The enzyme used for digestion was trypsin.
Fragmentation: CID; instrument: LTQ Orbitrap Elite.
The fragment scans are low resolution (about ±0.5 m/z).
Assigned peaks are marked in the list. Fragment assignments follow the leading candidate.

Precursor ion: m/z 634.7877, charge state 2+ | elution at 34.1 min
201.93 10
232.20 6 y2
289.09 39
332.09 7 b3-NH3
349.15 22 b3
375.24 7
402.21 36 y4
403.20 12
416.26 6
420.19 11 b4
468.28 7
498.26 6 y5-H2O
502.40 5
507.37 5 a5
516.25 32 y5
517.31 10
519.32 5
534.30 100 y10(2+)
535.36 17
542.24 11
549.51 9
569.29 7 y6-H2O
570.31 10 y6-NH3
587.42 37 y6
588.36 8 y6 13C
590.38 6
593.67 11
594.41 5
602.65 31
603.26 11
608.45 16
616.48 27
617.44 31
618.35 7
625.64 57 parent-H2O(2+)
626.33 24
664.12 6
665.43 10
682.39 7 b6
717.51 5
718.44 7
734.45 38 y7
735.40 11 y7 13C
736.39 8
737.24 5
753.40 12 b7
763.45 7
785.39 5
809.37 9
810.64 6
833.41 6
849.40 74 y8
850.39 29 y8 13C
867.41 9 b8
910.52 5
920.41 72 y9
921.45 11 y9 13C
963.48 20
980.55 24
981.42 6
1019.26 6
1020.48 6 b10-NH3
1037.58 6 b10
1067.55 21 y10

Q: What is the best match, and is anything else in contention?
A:
1) SNFADM(ox)ANVAGR (confident, 99%)

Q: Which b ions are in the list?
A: b3, b4, b6, b7, b8 and b10.